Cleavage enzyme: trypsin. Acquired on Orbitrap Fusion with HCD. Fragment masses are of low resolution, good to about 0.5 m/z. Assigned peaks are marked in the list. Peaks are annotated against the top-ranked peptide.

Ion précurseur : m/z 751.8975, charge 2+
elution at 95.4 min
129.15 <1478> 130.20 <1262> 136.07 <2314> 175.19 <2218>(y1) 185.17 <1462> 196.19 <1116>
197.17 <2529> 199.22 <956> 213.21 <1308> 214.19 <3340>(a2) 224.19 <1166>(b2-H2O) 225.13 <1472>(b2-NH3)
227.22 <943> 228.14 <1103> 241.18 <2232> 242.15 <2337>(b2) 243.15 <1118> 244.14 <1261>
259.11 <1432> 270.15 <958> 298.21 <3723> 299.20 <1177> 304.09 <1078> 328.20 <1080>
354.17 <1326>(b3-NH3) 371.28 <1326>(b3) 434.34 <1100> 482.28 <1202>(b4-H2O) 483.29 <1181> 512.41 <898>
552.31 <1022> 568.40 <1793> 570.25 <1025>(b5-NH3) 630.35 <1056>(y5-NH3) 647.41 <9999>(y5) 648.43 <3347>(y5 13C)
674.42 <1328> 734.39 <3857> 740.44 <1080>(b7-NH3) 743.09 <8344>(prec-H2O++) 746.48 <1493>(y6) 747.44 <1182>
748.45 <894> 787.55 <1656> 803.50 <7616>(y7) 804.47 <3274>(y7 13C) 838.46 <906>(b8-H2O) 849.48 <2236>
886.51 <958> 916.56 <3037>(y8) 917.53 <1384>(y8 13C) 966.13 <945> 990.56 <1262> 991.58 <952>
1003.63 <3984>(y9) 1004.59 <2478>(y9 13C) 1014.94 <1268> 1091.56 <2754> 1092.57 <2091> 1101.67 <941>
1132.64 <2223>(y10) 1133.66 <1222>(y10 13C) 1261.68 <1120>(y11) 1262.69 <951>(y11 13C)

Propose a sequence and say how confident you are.
QLEESLGVPLFDR
Estimated confidence: 0.99
Other possibilities: none found